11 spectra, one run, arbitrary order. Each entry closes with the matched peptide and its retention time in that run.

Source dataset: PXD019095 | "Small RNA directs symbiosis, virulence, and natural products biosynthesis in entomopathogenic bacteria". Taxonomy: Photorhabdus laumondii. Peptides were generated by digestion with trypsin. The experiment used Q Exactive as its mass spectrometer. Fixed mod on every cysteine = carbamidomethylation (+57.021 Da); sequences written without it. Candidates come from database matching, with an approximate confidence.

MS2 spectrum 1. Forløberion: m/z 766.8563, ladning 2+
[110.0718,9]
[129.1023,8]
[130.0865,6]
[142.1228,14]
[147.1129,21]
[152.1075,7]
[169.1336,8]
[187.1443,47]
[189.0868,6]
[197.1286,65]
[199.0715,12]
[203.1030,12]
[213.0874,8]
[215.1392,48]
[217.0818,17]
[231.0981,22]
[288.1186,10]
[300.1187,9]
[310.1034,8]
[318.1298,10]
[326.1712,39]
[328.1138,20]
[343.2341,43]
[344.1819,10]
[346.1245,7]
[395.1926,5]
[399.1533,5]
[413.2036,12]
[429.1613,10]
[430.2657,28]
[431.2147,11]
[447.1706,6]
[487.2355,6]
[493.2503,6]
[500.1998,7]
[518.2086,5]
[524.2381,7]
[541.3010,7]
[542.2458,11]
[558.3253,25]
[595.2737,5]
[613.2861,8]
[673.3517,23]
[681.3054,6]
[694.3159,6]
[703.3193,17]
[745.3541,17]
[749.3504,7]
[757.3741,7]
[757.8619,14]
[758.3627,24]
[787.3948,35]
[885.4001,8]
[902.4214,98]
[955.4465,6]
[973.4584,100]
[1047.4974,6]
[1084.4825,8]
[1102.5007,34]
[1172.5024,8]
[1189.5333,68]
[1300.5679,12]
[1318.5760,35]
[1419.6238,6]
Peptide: LTESEADNDQSPVK [almost certain, 99%]
Peaks accounted for: y1-H2O at 129.1023; y1-NH3 at 130.0865; y1 at 147.1129; a2 at 187.1443; int. ES-CO at 189.0868; b2-H2O at 197.1286; int. ES-H2O at 199.0715; int. TE-CO at 203.1030; int. TE-H2O at 213.0874; b2 at 215.1392; int. ES at 217.0818; int. TE at 231.0981; int. SEA at 288.1186; int. TES-H2O at 300.1187; int. TES at 318.1298; b3-H2O at 326.1712; int. ESE-H2O at 328.1138; y3 at 343.2341; b3 at 344.1819; int. ESE at 346.1245; b4-H2O at 413.2036; y4 at 430.2657; b4 at 431.2147; int. TESE at 447.1706; y9²⁺ at 487.2355; y5-NH3 at 541.3010; b5-H2O at 542.2458; y5 at 558.3253; y11²⁺ at 595.2737; b6-H2O at 613.2861; y6 at 673.3517; y7 at 787.3948; y8-NH3 at 885.4001; y8 at 902.4214; y9-H2O at 955.4465; y9 at 973.4584; y10-H2O at 1084.4825; y10 at 1102.5007; y11 at 1189.5333; y12-H2O at 1300.5679; y12 at 1318.5760; y13 at 1419.6238
RT: 15.6 min

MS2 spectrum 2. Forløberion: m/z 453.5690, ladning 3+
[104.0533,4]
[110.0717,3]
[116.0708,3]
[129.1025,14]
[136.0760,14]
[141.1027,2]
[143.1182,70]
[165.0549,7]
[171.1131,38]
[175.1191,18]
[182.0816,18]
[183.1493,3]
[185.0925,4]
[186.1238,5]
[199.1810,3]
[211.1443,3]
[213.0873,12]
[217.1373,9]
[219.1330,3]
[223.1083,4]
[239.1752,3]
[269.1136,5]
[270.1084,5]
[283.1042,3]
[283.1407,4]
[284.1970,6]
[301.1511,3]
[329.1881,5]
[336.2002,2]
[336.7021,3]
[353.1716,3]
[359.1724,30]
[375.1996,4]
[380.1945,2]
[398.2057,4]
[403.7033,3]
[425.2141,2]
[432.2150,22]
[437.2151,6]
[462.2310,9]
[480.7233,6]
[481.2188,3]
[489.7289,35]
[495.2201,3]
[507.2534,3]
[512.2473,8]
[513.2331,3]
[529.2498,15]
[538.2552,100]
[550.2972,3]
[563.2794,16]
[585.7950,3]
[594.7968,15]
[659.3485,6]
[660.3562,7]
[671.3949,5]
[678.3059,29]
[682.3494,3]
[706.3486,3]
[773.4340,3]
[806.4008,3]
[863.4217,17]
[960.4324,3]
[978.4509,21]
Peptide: GILPDGKDTSAER [almost certain, 99%]
Peaks accounted for: a2 at 143.1182; b2 at 171.1131; y1 at 175.1191; int. LP-CO at 183.1493; int. PD-CO at 185.0925; int. GK at 186.1238; int. LP at 211.1443; int. PD at 213.0873; y4-NH3²⁺ at 223.1083; int. PDG at 270.1084; b3 at 284.1970; int. DGK at 301.1511; y10³⁺ at 359.1724; y3 at 375.1996; int. PDGK at 398.2057; y7²⁺ at 403.7033; y8²⁺ at 432.2150; y4 at 462.2310; y9-H2O²⁺ at 480.7233; y9-NH3²⁺ at 481.2188; y9²⁺ at 489.7289; int. PDGKD at 513.2331; y10-H2O²⁺ at 529.2498; y10²⁺ at 538.2552; y5 at 563.2794; y11-H2O²⁺ at 585.7950; y11²⁺ at 594.7968; y6 at 678.3059; y7 at 806.4008; y8 at 863.4217; y9-H2O at 960.4324; y9 at 978.4509
RT: 20.0 min

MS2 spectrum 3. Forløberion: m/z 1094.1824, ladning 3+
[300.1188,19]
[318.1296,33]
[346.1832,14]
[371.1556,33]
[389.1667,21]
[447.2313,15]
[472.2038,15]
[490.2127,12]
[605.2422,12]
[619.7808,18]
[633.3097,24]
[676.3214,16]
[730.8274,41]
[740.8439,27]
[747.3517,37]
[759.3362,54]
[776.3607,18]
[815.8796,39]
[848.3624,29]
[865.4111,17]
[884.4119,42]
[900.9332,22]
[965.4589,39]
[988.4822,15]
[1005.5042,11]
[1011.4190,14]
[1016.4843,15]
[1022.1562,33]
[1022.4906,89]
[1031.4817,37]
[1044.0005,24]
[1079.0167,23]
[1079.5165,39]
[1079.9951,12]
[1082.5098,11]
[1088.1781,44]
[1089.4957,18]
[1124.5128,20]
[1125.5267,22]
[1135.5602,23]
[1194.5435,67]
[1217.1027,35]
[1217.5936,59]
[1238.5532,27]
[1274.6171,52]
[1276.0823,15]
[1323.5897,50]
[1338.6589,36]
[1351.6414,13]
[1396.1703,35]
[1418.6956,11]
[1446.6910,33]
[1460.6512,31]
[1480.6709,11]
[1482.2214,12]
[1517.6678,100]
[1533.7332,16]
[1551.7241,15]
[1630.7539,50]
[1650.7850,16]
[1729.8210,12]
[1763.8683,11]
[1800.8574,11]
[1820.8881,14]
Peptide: SETATDKDYLNIEAVIGHEYFHNWTGNR [almost certain, 99%]
Peaks accounted for: b3-H2O at 300.1188; b3 at 318.1296; y3 at 346.1832; b4-H2O at 371.1556; b4 at 389.1667; y4 at 447.2313; b5-H2O at 472.2038; b5 at 490.2127; b6 at 605.2422; b11²⁺ at 619.7808; y5 at 633.3097; b12²⁺ at 676.3214; y11²⁺ at 730.8274; b13²⁺ at 740.8439; y6 at 747.3517; y12²⁺ at 759.3362; b14²⁺ at 776.3607; y13²⁺ at 815.8796; b8 at 848.3624; y14²⁺ at 865.4111; y7 at 884.4119; y15²⁺ at 900.9332; y16²⁺ at 965.4589; y25³⁺ at 988.4822; b9 at 1011.4190; y26³⁺ at 1022.1562; y26³⁺ isotope at 1022.4906; y8 at 1031.4817; b19²⁺ at 1044.0005; y18²⁺ at 1079.0167; y18²⁺ isotope at 1079.5165; prec-H2O³⁺ at 1088.1781; b10 at 1124.5128; b20²⁺ at 1125.5267; y19²⁺ at 1135.5602; y9 at 1194.5435; b11 at 1238.5532; y10 at 1323.5897; y22²⁺ at 1338.6589; b12 at 1351.6414; y23²⁺ at 1396.1703; y24²⁺ at 1446.6910; y11 at 1460.6512; b13 at 1480.6709; y25²⁺ at 1482.2214; y12 at 1517.6678; b14 at 1551.7241; y13 at 1630.7539; b15 at 1650.7850; y14 at 1729.8210; b16 at 1763.8683; y15 at 1800.8574; b17 at 1820.8881
RT: 59.7 min

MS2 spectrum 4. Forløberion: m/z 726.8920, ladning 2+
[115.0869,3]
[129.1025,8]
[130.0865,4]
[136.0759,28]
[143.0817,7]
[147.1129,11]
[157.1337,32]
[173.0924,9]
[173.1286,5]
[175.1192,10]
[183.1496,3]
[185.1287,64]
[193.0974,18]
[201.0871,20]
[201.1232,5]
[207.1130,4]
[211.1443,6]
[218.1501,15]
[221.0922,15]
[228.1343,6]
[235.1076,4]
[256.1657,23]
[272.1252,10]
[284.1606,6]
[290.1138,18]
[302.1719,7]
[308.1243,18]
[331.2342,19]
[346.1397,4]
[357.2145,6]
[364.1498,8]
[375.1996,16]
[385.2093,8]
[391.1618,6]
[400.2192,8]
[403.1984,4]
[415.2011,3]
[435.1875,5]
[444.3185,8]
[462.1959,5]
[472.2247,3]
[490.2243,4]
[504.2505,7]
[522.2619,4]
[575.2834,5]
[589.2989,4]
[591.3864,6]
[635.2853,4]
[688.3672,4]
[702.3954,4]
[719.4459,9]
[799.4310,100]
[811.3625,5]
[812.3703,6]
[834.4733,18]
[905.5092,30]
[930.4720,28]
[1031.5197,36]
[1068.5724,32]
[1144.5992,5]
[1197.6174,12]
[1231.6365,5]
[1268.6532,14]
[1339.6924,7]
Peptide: LAAEYADQFILAK [almost certain, 99%]
Peaks accounted for: int. AA-CO at 115.0869; y1-H2O at 129.1025; y1-NH3 at 130.0865; Imm-Y at 136.0759; int. AA at 143.0817; y1 at 147.1129; a2 at 157.1337; int. AE-CO at 173.0924; b2 at 185.1287; int. AE at 201.0871; y2-NH3 at 201.1232; int. YA-CO at 207.1130; y2 at 218.1501; int. YA at 235.1076; b3 at 256.1657; int. AAE at 272.1252; y3 at 331.2342; int. AEY-H2O at 346.1397; a4 at 357.2145; int. AEY at 364.1498; b4 at 385.2093; int. DQF at 391.1618; int. AAEY at 435.1875; y4 at 444.3185; int. ADQF at 462.1959; int. DQFI at 504.2505; y5 at 591.3864; y6 at 719.4459; y7 at 834.4733; y8 at 905.5092; y9 at 1068.5724; y10 at 1197.6174; y11 at 1268.6532; y12 at 1339.6924
RT: 50.8 min

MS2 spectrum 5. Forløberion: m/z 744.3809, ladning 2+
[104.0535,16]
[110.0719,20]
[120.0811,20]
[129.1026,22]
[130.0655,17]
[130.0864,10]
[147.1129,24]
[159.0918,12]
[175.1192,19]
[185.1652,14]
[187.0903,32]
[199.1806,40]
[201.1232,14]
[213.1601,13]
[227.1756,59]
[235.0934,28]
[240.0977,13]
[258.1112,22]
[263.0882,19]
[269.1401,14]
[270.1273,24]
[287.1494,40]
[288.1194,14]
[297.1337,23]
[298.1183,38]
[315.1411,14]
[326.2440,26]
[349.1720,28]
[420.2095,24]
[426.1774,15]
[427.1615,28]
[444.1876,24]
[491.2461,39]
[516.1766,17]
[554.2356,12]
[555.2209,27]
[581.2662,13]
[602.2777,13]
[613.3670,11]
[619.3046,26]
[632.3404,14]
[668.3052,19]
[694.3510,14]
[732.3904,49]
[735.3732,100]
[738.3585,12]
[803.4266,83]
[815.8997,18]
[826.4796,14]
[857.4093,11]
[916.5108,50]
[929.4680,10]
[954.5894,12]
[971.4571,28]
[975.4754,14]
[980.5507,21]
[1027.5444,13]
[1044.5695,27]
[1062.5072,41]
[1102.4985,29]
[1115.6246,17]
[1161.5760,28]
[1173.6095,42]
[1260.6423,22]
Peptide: QWEQLALQAASDK [almost certain, 99%]
Peaks accounted for: y1-H2O at 129.1026; y1-NH3 at 130.0864; y1 at 147.1129; Imm-W at 159.0918; int. EQ-H2O at 240.0977; int. EQ at 258.1112; a2 at 287.1494; b2-H2O at 297.1337; b2-NH3 at 298.1183; y3 at 349.1720; y4 at 420.2095; b3-H2O at 426.1774; b3-NH3 at 427.1615; b3 at 444.1876; y5 at 491.2461; b4-H2O at 554.2356; b4-NH3 at 555.2209; y6-NH3 at 602.2777; y6 at 619.3046; b5-NH3 at 668.3052; y7 at 732.3904; prec-H2O²⁺ at 735.3732; b6-H2O at 738.3585; y8 at 803.4266; y9 at 916.5108; y10-NH3 at 1027.5444; y10 at 1044.5695; y11 at 1173.6095
RT: 44.3 min

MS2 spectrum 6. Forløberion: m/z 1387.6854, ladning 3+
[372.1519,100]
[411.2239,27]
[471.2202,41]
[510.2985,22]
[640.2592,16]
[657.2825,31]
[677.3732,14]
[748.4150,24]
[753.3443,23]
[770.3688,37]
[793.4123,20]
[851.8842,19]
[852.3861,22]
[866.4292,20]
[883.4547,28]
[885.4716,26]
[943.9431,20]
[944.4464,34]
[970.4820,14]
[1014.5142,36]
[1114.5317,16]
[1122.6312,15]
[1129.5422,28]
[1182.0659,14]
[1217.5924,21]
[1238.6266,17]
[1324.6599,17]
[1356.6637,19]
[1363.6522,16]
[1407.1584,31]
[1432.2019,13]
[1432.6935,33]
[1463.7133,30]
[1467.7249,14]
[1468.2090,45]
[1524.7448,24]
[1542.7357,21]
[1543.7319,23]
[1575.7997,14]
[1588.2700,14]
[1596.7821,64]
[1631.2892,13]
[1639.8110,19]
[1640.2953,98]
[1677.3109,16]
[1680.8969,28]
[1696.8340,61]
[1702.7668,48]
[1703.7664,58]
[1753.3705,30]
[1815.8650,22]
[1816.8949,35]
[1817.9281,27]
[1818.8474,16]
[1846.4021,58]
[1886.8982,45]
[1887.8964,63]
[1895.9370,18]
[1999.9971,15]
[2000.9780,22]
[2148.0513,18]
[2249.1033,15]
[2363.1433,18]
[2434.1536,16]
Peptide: NEQVGELLSGSLASETLANTFIAICGEQVDEHAQNFIR [almost certain, 99%]
Peaks accounted for: b3 at 372.1519; b4 at 471.2202; b6-NH3 at 640.2592; b6 at 657.2825; y5 at 677.3732; y6 at 748.4150; b7-NH3 at 753.3443; b7 at 770.3688; y14²⁺ at 851.8842; y14²⁺ isotope at 852.3861; b8-NH3 at 866.4292; b8 at 883.4547; y7 at 885.4716; y16²⁺ at 943.9431; y16²⁺ isotope at 944.4464; b9 at 970.4820; y8 at 1014.5142; b11 at 1114.5317; y9 at 1129.5422; y11 at 1356.6637; y25²⁺ at 1432.2019; y25²⁺ isotope at 1432.6935; y26²⁺ at 1467.7249; y26²⁺ isotope at 1468.2090; y13-H2O at 1524.7448; y13 at 1542.7357; y13 isotope at 1543.7319; y30-NH3²⁺ at 1631.2892; y30²⁺ at 1639.8110; y14 at 1702.7668; y14 isotope at 1703.7664; y15 at 1815.8650; y15 isotope at 1816.8949; y15 2nd isotope at 1817.9281; y16 at 1886.8982; y16 isotope at 1887.8964; b19-H2O at 1895.9370; y17 at 1999.9971; y17 isotope at 2000.9780
RT: 78.7 min

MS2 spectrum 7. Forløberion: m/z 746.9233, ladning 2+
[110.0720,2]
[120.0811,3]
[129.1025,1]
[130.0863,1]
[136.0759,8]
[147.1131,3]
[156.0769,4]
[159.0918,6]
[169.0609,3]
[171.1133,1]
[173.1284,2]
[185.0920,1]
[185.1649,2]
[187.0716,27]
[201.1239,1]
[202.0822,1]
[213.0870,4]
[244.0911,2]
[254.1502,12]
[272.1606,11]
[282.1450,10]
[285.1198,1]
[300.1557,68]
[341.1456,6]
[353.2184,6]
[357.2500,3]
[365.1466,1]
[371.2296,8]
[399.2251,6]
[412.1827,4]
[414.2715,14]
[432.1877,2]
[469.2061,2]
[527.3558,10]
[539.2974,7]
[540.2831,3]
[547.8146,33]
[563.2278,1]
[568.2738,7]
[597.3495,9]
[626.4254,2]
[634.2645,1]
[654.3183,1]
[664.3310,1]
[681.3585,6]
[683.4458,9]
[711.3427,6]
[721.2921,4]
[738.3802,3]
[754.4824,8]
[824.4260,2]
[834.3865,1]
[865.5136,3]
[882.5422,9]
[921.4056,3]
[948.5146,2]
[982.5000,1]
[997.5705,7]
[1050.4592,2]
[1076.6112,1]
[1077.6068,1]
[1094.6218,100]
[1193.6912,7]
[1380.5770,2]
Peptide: EGIVPDQAGVIGPIK [almost certain, 99%]
Peaks accounted for: y1-H2O at 129.1025; y1-NH3 at 130.0863; y1 at 147.1131; b2-H2O at 169.0609; int. GI at 171.1133; int. PD-CO at 185.0920; b2 at 187.0716; int. PD at 213.0870; int. DQ at 244.0911; a3 at 272.1606; b3-H2O at 282.1450; b3 at 300.1557; int. PDQ at 341.1456; y3 at 357.2500; a4 at 371.2296; b4 at 399.2251; int. PDQA at 412.1827; y4 at 414.2715; int. PDQAG at 469.2061; y5 at 527.3558; y11-NH3²⁺ at 539.2974; y11²⁺ at 547.8146; int. PDQAGV at 568.2738; y12²⁺ at 597.3495; y6 at 626.4254; y7 at 683.4458; y8 at 754.4824; y9-NH3 at 865.5136; y9 at 882.5422; y10 at 997.5705; y11-H2O at 1076.6112; y11-H2O isotope at 1077.6068; y11 at 1094.6218; y12 at 1193.6912
Likely co-fragmented peptide: ISNEESISAMFEH/2 at m/z 747.33, with y1 at 156.0769; b2 at 201.1239; y2 at 285.1198; y3 at 432.1877; y4 at 563.2278; y5 at 634.2645; y6 at 721.2921; y7 at 834.3865; y8 at 921.4056; y9 at 1050.4592; y12 at 1380.5770
RT: 47.1 min

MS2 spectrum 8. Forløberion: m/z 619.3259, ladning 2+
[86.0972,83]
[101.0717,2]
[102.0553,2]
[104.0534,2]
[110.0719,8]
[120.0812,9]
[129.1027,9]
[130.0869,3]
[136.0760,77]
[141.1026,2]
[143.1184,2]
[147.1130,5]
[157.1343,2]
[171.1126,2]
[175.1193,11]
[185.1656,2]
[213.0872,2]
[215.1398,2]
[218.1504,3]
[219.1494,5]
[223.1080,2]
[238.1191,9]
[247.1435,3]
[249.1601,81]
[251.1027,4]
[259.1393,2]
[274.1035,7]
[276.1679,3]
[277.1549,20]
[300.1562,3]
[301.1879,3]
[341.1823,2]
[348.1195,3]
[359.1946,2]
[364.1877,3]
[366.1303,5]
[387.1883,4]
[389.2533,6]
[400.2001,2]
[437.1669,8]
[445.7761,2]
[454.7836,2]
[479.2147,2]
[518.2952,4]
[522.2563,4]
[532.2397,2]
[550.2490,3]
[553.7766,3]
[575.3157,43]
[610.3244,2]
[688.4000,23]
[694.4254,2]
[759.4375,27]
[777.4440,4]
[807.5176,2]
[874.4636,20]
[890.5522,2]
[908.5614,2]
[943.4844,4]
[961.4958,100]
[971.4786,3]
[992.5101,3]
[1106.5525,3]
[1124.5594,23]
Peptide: IYSDAIGELTR [almost certain, 99%]
Peaks accounted for: Imm-L/I at 86.0972; Imm-E at 102.0553; Imm-Y at 136.0760; int. IG-CO at 143.1184; int. IG at 171.1126; y1 at 175.1193; int. LT at 215.1398; int. YS-CO at 223.1080; a2 at 249.1601; int. YS at 251.1027; int. SDA at 274.1035; y2 at 276.1679; b2 at 277.1549; int. DAI at 300.1562; int. YSD-H2O at 348.1195; b3 at 364.1877; int. YSD at 366.1303; int. SDAI at 387.1883; y3 at 389.2533; int. YSDA at 437.1669; b4 at 479.2147; y4 at 518.2952; a5 at 522.2563; b5-H2O at 532.2397; b5 at 550.2490; y10-H2O²⁺ at 553.7766; y5 at 575.3157; prec-H2O²⁺ at 610.3244; y6 at 688.4000; y7 at 759.4375; y8 at 874.4636; y9-H2O at 943.4844; y9 at 961.4958; y10-H2O at 1106.5525; y10 at 1124.5594
RT: 38.9 min

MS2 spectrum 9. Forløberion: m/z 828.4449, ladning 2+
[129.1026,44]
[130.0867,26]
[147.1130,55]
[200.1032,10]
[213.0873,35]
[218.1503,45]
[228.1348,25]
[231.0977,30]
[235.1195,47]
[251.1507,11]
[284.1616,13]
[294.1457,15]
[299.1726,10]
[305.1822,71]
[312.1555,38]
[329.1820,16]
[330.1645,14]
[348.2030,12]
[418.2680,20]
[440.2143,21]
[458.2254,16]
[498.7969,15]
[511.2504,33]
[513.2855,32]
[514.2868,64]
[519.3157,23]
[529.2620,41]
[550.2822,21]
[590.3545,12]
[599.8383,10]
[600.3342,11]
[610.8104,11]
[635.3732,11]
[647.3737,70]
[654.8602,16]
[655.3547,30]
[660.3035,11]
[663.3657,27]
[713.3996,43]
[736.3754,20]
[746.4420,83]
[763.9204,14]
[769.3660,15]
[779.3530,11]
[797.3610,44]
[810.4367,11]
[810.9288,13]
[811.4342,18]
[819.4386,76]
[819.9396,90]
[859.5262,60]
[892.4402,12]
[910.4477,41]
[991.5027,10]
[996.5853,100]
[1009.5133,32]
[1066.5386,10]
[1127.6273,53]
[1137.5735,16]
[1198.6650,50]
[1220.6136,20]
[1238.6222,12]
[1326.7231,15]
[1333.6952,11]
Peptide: ETVQAMHIVGATLSAK [almost certain, 99%]
Peaks accounted for: y1-H2O at 129.1026; y1-NH3 at 130.0867; y1 at 147.1130; int. QA at 200.1032; b2-H2O at 213.0873; y2 at 218.1503; int. VQ at 228.1348; b2 at 231.0977; int. HI at 251.1507; int. VQA at 299.1726; y3 at 305.1822; b3-H2O at 312.1555; int. TVQ at 329.1820; b3 at 330.1645; y4 at 418.2680; b4-H2O at 440.2143; b4 at 458.2254; y10²⁺ at 498.7969; b5-H2O at 511.2504; y5 at 519.3157; b5 at 529.2620; y6 at 590.3545; y12²⁺ at 599.8383; y12²⁺ isotope at 600.3342; b12-H2O²⁺ at 610.8104; y7 at 647.3737; y13-H2O²⁺ at 654.8602; y13-NH3²⁺ at 655.3547; b6 at 660.3035; y14²⁺ at 713.3996; y8 at 746.4420; y15²⁺ at 763.9204; a7 at 769.3660; b7-H2O at 779.3530; b7 at 797.3610; prec-H2O²⁺ at 819.4386; prec-H2O²⁺ isotope at 819.9396; y9 at 859.5262; b8-H2O at 892.4402; b8 at 910.4477; b9-H2O at 991.5027; y10 at 996.5853; b9 at 1009.5133; b10 at 1066.5386; y11 at 1127.6273; b11 at 1137.5735; y12 at 1198.6650; b12-H2O at 1220.6136; b12 at 1238.6222; y13 at 1326.7231; b13-H2O at 1333.6952
RT: 39.6 min

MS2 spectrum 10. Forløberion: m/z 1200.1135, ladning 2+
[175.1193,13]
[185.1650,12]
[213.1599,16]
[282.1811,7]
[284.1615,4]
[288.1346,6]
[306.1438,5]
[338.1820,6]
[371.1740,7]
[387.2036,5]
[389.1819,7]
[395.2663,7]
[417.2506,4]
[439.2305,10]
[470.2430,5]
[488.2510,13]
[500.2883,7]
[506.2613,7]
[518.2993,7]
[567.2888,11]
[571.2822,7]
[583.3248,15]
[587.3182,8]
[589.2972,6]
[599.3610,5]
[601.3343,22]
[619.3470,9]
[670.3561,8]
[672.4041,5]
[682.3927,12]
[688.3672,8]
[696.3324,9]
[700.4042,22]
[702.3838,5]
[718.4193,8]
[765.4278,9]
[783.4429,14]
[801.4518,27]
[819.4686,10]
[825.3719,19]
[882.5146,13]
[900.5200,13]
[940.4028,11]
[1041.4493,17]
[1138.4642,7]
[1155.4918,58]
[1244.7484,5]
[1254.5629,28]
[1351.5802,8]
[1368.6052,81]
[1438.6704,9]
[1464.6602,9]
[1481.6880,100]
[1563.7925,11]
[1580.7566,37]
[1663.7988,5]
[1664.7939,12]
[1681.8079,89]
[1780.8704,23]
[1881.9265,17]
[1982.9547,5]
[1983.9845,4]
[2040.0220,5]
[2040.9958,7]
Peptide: VIFGTTVTVLNVNTDEEQTYR [almost certain, 99%]
Peaks accounted for: y1 at 175.1193; a2 at 185.1650; b2 at 213.1599; int. FGT-H2O at 288.1346; int. FGT at 306.1438; y2 at 338.1820; b4 at 417.2506; y3 at 439.2305; b5-H2O at 500.2883; b5 at 518.2993; y4 at 567.2888; b6-H2O at 601.3343; b6 at 619.3470; y5 at 696.3324; b7-H2O at 700.4042; b7 at 718.4193; b8-H2O at 801.4518; b8 at 819.4686; y6 at 825.3719; b9-H2O at 900.5200; y7 at 940.4028; y8 at 1041.4493; y9-NH3 at 1138.4642; y9 at 1155.4918; y10 at 1254.5629; y11-NH3 at 1351.5802; y11 at 1368.6052; y12-NH3 at 1464.6602; y12 at 1481.6880; y13 at 1580.7566; y14-H2O at 1663.7988; y14-NH3 at 1664.7939; y14 at 1681.8079; y15 at 1780.8704; y16 at 1881.9265; y17 at 1982.9547; y17 isotope at 1983.9845
RT: 59.4 min

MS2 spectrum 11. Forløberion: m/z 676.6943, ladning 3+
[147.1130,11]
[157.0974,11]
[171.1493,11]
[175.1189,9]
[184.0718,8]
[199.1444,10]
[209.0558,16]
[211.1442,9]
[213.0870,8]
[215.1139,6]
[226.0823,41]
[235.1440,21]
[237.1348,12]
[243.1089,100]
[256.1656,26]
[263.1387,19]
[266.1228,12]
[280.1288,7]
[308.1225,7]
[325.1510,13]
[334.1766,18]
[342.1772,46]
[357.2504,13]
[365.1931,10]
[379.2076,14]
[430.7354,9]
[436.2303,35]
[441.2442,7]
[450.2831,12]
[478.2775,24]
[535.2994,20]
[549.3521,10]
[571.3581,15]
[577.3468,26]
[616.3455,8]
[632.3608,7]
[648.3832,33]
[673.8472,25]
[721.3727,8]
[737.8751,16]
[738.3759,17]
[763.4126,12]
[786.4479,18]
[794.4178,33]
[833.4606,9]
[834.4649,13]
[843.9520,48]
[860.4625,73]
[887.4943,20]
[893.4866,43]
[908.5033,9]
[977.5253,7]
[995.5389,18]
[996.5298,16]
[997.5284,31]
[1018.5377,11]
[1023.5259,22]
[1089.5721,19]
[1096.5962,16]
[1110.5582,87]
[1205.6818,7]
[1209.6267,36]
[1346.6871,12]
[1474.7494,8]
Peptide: NQVVIGAHVSYPDLVGFGR [almost certain, 99%]
Peaks accounted for: int. VG at 157.0974; int. VV-CO at 171.1493; y1 at 175.1189; int. VV at 199.1444; int. PD at 213.0870; a2 at 215.1139; b2-NH3 at 226.0823; int. HV at 237.1348; b2 at 243.1089; int. GAH at 266.1228; b3-NH3 at 325.1510; b3 at 342.1772; int. GAHV at 365.1931; y3 at 379.2076; y8²⁺ at 430.7354; y4 at 436.2303; b4 at 441.2442; y5 at 535.2994; y6 at 648.3832; y12²⁺ at 673.8472; y14²⁺ at 737.8751; y14²⁺ isotope at 738.3759; y7 at 763.4126; y15²⁺ at 794.4178; y16²⁺ at 843.9520; y8 at 860.4625; y17²⁺ at 893.4866; y9 at 1023.5259; y10 at 1110.5582; y11 at 1209.6267; y12 at 1346.6871; y14 at 1474.7494
RT: 53.2 min